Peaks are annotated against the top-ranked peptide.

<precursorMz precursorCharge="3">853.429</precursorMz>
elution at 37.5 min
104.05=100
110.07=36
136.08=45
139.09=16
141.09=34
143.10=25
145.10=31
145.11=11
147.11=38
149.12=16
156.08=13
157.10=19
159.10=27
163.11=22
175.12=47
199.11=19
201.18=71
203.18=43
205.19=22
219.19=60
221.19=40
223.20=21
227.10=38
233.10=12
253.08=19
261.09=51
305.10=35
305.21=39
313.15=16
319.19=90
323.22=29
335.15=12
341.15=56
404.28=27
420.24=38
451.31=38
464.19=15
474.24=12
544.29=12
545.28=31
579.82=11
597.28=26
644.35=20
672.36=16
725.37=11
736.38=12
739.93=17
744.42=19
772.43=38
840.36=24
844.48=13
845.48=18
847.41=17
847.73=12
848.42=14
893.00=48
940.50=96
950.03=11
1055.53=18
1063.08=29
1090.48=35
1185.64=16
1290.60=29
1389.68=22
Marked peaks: y(1) +R at 175.12; y(4) +ANN at 474.24; y(5) +A at 545.28; y(6) +V at 644.35; y(9) +PAQ at 940.50; y(10) +D at 1055.53; y(11)++ +K(+304.21) at 744.42; y(13)++ +TV at 844.48; y(14)++ +P at 893.00; y(15)++ +N at 950.03; y(17)++ +PE at 1063.08; b(2) +(+42.01)-MM at 305.10; NPT internal at 313.15; PEN internal at 341.15; Imm-M at 104.05
Best candidate: (+42.01)-MMEPENPTVK(+304.21)DPAQVAANNR (confidence 0.99)
Modifications: acetylation on the N-terminus and an iTRAQ 8-plex tag on K10; Intensity explained: 29%; Protein: Putative vesicle-associated membrane protein 2 (C7M84_013146, A0A423SWS5); Residues: 1-20; Organism: Penaeus vannamei; Measured neutral mass: 2557.265 Da

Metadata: Derived from Penaeus vannamei. Sample details: material: hepatopancreas; treatment: white spot syndrome virus infection; time: 12 h post infection. The protease used was trypsin. These spectra were measured on Q Exactive HF.